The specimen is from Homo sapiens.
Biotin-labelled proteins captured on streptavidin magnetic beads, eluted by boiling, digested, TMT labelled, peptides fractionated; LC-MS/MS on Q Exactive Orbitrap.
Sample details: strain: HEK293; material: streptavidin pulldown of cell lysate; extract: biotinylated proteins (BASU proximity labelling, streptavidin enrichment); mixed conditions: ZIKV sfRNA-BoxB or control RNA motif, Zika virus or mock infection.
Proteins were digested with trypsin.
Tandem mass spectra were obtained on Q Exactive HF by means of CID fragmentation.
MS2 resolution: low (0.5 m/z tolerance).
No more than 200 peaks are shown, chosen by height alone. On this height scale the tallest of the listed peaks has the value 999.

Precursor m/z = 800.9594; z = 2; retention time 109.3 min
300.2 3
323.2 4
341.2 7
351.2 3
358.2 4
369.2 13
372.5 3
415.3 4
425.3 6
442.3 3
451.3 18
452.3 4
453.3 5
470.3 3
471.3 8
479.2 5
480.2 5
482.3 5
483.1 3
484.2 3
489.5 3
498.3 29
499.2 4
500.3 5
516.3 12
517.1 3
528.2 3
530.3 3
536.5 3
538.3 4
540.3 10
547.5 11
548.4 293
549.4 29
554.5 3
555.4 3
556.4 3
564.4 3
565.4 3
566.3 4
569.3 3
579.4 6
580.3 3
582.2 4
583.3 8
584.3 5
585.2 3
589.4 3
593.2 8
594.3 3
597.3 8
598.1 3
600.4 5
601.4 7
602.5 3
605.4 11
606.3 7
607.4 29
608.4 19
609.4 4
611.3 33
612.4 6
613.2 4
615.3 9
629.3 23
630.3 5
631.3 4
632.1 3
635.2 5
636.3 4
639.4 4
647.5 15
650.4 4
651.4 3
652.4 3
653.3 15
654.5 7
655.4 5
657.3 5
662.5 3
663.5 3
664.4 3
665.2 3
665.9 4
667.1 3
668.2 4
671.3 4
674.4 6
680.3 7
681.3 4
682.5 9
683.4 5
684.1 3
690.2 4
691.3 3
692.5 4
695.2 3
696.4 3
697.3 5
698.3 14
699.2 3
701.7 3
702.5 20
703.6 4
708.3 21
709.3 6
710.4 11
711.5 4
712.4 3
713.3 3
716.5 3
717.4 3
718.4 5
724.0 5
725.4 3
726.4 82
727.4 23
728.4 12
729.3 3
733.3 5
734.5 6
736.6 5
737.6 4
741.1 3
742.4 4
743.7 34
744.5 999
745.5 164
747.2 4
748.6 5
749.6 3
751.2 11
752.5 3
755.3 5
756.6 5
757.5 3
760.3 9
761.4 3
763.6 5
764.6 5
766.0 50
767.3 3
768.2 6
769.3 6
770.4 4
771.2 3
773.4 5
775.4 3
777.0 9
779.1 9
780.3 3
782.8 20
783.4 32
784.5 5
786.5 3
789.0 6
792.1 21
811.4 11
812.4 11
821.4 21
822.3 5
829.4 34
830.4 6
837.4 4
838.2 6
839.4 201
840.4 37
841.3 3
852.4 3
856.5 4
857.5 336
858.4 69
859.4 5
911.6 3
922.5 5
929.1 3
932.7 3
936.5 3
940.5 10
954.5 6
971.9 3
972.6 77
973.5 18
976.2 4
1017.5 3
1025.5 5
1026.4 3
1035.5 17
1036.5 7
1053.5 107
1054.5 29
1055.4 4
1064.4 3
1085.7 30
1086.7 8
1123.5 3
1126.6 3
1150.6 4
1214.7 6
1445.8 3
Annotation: y2+ = 548.4, y4+ = 744.5, y6+ = 972.6, y7+ = 1085.7, b6+ = 629.3, b8+ = 857.5, b10+ = 1053.5, b5-H2O+ = 498.3, b6-H2O+ = 611.3, b7-H2O+ = 726.4, b8-H2O+ = 839.4, a8+ = 829.4, p-H2O++ = 792.1, b5-H2O+ M+1 = 499.2, y2+ M+1 = 549.4, b6-H2O+ M+1 = 612.4, b6+ M+1 = 630.3, y4+ M+1 = 745.5, b8-H2O+ M+1 = 840.4, b8+ M+1 = 858.4, y6+ M+1 = 973.5, b10+ M+1 = 1054.5, y7+ M+1 = 1086.7
Suggested sequence: EGSIEIDIPVPK(tmtpro)
ID confidence: secure, 99%
Molecular formula: C66[13C]7H122N14[15N]2O23
Error: -0.1 ppm
Cleavages seen: 4 of 11
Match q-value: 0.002
Protein's organism: Homo sapiens
Observed mass: 1599.904 Da